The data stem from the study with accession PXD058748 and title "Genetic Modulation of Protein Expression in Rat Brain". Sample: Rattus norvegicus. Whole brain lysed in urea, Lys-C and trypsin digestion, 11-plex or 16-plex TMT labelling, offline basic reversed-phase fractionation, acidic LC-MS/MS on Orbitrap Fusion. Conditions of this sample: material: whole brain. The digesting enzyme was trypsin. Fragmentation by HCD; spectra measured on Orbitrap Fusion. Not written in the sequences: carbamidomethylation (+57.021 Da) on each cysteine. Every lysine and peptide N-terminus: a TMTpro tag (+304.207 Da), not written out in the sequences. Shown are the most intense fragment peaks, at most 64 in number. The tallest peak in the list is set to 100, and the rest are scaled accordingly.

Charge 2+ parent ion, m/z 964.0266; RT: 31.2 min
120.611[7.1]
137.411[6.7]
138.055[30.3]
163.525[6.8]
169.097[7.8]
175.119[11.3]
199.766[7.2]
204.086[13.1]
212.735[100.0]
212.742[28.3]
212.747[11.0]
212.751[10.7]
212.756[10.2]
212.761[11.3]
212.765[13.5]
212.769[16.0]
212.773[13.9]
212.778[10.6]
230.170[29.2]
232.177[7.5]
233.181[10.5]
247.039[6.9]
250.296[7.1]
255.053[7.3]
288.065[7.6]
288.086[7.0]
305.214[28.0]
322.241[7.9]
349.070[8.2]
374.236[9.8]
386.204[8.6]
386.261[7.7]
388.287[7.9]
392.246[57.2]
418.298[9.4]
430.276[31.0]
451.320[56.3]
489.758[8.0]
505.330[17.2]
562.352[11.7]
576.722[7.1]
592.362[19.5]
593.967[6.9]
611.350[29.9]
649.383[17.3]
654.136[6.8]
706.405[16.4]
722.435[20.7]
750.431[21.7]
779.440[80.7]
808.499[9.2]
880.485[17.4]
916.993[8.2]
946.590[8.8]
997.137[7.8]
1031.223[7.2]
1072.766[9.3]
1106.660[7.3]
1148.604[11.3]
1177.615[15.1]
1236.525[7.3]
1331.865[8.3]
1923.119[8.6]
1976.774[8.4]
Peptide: SISGTPAETPACK
ID confidence: 99%
Formula: C70[13C]14H141N17[15N]4O27S
Monoisotopic mass: 1926.0378 Da
Mass error: +0.5 ppm
Source protein: HECT domain E3 ubiquitin protein ligase 4 (Hectd4, A0A8I5ZZM0)
Residues: 1579-1591
Order not shown by the fragments: P6-E8, P10-A11
Explained peaks: 451.320 y1 | 611.350 y2 | 779.440 y4 | 880.485 y5 | 1177.615 y8 | 392.246 b1 | 505.330 b2 | 592.362 b3 | 649.383 b4 | 750.431 b5 | 1148.604 b9 | 722.435 a5 | 305.214 intact tag